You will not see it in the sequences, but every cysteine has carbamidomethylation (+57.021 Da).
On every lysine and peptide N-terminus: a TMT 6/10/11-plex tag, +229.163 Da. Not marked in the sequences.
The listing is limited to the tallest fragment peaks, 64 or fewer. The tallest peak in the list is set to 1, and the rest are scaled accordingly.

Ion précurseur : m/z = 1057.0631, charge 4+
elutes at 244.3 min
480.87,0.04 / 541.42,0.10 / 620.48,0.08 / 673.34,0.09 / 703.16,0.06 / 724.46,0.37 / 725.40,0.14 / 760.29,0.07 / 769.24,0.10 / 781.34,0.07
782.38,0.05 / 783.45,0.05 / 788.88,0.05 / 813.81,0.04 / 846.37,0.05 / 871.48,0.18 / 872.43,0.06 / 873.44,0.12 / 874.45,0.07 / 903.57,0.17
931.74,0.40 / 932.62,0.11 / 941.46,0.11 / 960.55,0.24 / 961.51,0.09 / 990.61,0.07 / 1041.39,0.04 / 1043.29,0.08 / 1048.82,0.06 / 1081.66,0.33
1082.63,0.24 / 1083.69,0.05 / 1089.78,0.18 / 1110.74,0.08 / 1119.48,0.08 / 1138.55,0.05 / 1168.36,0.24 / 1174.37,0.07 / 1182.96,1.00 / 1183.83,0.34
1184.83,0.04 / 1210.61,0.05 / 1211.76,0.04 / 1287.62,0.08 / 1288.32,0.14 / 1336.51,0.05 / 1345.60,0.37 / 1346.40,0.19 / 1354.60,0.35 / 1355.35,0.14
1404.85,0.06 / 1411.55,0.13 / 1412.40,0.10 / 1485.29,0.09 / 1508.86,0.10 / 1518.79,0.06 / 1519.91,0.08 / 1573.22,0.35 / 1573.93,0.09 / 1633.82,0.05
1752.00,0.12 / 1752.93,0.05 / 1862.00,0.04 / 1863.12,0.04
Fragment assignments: {"724.46": "y6", "871.48": "y7", "1081.66": "y9", "541.42": "y9^2", "1210.61": "y10", "769.24": "y13^2", "1862.00": "y16", "931.74": "y16^2", "1354.60": "y21^2", "903.57": "y21^3", "1411.55": "y22^2", "941.46": "y22^3", "673.34": "b4", "873.44": "b6", "960.55": "b7", "1404.85": "b11", "1518.79": "b12", "1182.96": "b17^2", "1287.62": "b19^2", "1345.60": "b20^2", "1573.22": "b24^2", "1519.91": "y13-NH3", "725.40": "y6 M+1", "872.43": "y7 M+1", "874.45": "b6 M+1", "961.51": "b7 M+1", "1082.63": "y9 M+1", "1211.76": "y10 M+1", "1863.12": "y16 M+1"}
Match: DQTVSLSPSLFNPEDFKPLDPTQEPIFPPELLR
Estimated confidence: good
Monoisotopic mass: 4224.2400 Da
Explained intensity: 63%
Bonds covered: 12 of 32
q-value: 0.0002
Protein match: Xanthine dehydrogenase/oxidase (Xdh, P22985)
Protein positions: 185-217
Protein's organism: Rattus norvegicus
Order not fixed by the main ion series: D1-V4, S5-L6, P8-F11, P13-K17, P18-L19, P21-Q23, P25-I26, P28-R33

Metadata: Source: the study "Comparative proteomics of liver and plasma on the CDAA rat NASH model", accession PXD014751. The sample is from Rattus norvegicus. Conditions of this sample: strain: Han Wistar (RjHan:WI); time: 12 weeks on diet; diet: CDAA and CSAA animals mixed in one TMT plex. The protease used was trypsin. Tandem mass spectra were obtained on Orbitrap Fusion Lumos by means of CID fragmentation. Low-resolution MS/MS; allow 0.5 m/z on fragment masses.